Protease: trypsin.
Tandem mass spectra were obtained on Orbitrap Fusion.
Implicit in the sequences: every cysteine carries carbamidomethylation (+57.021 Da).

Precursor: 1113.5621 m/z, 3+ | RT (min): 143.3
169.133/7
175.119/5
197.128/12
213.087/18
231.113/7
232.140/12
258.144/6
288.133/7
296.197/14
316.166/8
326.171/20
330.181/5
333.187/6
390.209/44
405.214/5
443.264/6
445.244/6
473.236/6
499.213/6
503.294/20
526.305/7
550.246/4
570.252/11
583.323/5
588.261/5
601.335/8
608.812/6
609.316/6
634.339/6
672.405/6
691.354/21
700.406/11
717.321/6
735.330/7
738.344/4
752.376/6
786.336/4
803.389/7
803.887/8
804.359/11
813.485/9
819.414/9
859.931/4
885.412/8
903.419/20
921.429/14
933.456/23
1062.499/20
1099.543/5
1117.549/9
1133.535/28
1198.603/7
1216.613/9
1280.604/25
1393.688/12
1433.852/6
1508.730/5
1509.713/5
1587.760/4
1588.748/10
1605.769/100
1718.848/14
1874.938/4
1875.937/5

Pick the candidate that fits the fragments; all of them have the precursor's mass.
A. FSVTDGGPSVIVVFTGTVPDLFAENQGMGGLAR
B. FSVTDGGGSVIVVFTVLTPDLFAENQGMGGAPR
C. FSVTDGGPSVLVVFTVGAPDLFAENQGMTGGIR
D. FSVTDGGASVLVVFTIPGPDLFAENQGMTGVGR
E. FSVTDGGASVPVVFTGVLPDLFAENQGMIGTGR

Best fit: E

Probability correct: 99%
Annotation: 169.133: int(VP-CO), 175.119: y1, 197.128: int(VP), 213.087: int(PD), 232.140: y2, 258.144: int(ASV), 296.197: int(VPV), 316.166: b3-H2O, 326.171: int(LPD), 333.187: y3, 390.209: y4, 405.214: int(VFTG), 443.264: int(PVVF), 473.236: int(PDLF), 503.294: y5, 550.246: b5, 601.335: int(PVVFTG), 634.339: y6, 691.354: y7, 717.321: b8-H2O, 735.330: b8, 803.389: y15++, 803.887: y15++ 13C, 804.359: b9-H2O, 819.414: y8, 859.931: y16++, 903.419: b10-H2O, 921.429: b10, 933.456: y9, 1062.499: y10, 1099.543: b12-H2O, 1117.549: b12, 1133.535: y11, 1198.603: b13-H2O, 1216.613: b13, 1280.604: y12, 1393.688: y13, 1587.760: y15-H2O, 1588.748: y15-NH3, 1605.769: y15, 1718.848: y16, 1874.938: y18, 1875.937: y18 13C